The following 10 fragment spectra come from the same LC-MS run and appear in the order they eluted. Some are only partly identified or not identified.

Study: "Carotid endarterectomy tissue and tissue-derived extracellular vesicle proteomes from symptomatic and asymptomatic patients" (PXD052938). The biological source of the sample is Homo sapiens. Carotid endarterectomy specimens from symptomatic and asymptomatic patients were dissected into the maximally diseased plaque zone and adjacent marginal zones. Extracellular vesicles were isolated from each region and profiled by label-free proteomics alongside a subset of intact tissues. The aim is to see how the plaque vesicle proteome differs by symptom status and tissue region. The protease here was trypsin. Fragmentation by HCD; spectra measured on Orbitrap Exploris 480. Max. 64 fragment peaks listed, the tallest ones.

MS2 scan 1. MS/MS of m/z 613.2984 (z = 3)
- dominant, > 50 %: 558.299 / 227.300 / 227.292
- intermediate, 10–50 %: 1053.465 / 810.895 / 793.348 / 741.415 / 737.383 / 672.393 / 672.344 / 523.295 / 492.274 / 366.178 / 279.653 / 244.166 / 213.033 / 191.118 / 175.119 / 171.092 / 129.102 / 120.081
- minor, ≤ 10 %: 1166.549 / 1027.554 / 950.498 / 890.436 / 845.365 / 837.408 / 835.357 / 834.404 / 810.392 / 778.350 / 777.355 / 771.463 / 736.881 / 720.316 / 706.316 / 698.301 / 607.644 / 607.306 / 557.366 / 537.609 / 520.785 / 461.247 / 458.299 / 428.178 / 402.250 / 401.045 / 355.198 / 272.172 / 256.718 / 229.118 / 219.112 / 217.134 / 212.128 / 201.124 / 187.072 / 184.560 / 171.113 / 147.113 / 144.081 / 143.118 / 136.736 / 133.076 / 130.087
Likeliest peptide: AFTGREFDELNPSAQR
Reliability: probable, 90%
Interpreted peaks: 120.081 F immonium | 175.119 y1 | 191.118 a2 | 219.112 b2 | 279.653 y5 2+ | 461.247 y4 | 558.299 y5 | 672.344 y6 | 810.392 y14 2+ | 810.895 y14 2+ 13C | 1053.465 b9 | 1166.549 b10

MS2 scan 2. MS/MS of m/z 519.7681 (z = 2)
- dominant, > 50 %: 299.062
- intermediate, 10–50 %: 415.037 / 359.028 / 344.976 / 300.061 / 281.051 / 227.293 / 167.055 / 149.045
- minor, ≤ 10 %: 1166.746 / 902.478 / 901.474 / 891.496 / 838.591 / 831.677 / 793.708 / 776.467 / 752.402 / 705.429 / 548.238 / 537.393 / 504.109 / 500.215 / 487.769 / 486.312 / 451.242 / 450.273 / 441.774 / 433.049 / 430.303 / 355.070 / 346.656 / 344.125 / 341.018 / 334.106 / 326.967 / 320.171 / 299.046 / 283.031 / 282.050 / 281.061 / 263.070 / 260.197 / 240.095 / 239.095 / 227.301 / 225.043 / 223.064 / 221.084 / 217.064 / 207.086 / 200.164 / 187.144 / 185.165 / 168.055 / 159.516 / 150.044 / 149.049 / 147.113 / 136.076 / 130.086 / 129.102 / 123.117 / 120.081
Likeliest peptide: M[Oxidation]DAFQGILK
Reliability: probable, 90%
Interpreted peaks: 120.081 F immonium | 129.102 y1-H2O | 130.086 y1-NH3 | 147.113 y1 | 260.197 y2 | 263.070 b2 | 334.106 b3 | 430.303 y4 | 487.769 parent-CH4SO 2+ | 705.429 y6 | 776.467 y7 | 891.496 y8

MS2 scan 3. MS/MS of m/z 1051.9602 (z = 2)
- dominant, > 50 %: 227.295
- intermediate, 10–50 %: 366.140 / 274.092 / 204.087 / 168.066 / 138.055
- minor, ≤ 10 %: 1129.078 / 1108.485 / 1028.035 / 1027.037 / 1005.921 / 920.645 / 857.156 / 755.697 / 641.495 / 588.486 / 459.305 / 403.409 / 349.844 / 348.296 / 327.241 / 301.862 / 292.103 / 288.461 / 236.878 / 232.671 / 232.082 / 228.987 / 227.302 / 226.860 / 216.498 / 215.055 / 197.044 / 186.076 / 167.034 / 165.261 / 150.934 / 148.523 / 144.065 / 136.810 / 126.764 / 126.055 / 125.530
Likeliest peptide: no peptide assigned

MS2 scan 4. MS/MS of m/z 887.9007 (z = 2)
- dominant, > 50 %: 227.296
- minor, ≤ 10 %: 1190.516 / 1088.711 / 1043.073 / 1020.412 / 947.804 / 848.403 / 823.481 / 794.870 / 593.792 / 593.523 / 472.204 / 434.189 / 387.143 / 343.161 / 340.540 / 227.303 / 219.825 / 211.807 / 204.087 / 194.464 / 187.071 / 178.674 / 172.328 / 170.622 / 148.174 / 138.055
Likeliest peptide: GEVGEIGLDGLDGEDGDK
Reliability: probable, 90%
Interpreted peaks: 187.071 b2 | 343.161 b4 | 434.189 y4 | 472.204 b5 | 794.870 y16 2+ | 1020.412 y10 | 1190.516 y12

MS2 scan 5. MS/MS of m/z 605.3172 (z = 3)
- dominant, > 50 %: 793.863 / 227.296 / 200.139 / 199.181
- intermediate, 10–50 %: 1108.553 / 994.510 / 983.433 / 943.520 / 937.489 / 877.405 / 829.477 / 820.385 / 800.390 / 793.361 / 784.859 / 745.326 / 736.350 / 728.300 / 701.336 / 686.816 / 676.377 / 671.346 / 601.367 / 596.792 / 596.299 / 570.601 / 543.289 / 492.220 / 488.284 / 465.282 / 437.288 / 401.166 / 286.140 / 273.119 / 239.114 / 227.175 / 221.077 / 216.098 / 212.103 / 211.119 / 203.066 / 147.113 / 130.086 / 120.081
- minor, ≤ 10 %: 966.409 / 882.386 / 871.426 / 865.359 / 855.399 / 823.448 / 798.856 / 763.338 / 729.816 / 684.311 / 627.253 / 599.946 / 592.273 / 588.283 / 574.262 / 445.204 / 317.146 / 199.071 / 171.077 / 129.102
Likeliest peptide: GRDTLQEANDILNNLK
Reliability: probable, 90%
Interpreted peaks: 129.102 y1-H2O | 130.086 y1-NH3 | 147.113 y1 | 488.284 y4 | 543.289 b5 | 601.367 y5 | 671.346 b6 | 800.390 b7 | 829.477 y7 | 871.426 b8 | 943.520 y8

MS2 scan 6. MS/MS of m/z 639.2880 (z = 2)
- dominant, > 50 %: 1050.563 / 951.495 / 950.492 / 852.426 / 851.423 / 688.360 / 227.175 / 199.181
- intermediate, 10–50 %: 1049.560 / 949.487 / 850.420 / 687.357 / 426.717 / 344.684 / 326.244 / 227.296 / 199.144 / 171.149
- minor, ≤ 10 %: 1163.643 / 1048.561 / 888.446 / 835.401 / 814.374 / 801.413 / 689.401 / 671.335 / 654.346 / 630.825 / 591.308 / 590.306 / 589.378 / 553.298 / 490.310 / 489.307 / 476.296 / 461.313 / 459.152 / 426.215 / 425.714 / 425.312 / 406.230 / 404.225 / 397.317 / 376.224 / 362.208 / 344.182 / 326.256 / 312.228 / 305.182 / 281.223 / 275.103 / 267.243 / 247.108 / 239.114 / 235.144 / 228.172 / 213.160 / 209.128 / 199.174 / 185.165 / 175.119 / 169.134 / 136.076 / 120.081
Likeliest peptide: [Gln->pyro-Glu]-QYDSFTFTASK
Reliability: probable, 90%
Interpreted peaks: 120.081 F immonium | 136.076 Y immonium | 247.108 a2 | 275.103 b2 | 305.182 y3 | 406.230 y4 | 459.152 b4-H2O | 553.298 y5 | 654.346 y6 | 801.413 y7 | 888.446 y8
Probable second peptide in the scan: LLVVYPWTQR/2 at m/z 637.87, with 175.119 y1 | 227.175 b2 | 326.244 b3 | 404.225 y3 | 425.312 b4 | 590.306 y4 | 687.357 y5 | 850.420 y6 | 949.487 y7 | 1048.561 y8

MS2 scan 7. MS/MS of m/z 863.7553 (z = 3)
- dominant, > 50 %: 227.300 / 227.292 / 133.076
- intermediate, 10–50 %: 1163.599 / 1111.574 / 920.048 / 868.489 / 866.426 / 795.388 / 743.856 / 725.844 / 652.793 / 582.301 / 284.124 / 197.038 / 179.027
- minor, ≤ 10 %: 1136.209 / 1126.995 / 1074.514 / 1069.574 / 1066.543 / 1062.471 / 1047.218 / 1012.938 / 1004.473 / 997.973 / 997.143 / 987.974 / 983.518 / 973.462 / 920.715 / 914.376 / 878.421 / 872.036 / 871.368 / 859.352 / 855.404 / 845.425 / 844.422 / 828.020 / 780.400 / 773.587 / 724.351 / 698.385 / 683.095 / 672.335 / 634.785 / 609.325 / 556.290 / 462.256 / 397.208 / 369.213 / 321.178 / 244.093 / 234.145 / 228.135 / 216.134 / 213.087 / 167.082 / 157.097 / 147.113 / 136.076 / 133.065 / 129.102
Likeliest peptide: DVDRIVGLDQVTGM[Oxidation]TETAFGSAYK
Reliability: probable, 90%
Interpreted peaks: 129.102 y1-H2O | 136.076 Y immonium | 147.113 y1 | 556.290 b10 2+ | 672.335 y6 | 698.385 b6 | 844.422 y8 | 868.489 b8 | 973.462 y9 | 983.518 b9 | 1074.514 y10 | 1111.574 b10

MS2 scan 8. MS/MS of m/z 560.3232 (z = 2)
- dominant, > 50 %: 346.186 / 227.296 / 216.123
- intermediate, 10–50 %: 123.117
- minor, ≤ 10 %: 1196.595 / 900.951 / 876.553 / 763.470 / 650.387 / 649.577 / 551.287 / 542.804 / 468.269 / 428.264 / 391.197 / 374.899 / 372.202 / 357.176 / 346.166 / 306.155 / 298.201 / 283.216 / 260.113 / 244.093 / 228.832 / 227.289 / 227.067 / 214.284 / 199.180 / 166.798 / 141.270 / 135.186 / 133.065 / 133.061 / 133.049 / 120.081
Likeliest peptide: DQLIYNLLK
Reliability: probable, 90%
Interpreted peaks: 227.067 b2-NH3 | 244.093 b2 | 357.176 b3 | 650.387 y5 | 763.470 y6 | 876.553 y7

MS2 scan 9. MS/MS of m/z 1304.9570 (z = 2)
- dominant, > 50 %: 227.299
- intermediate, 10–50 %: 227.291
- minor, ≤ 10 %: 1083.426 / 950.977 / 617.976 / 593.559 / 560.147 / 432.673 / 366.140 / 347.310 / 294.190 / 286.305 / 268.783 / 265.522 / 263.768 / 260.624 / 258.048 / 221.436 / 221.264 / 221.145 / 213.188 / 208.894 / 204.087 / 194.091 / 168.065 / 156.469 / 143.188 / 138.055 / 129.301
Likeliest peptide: not identified

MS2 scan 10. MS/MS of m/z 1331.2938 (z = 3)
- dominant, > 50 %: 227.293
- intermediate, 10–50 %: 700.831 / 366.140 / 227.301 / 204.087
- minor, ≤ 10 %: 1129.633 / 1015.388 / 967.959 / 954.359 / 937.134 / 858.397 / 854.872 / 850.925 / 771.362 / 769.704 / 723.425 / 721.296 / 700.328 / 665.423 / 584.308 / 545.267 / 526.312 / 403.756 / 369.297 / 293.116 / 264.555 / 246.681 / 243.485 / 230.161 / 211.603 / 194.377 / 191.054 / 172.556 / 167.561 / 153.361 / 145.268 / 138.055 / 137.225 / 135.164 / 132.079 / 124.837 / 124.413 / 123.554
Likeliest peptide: not identified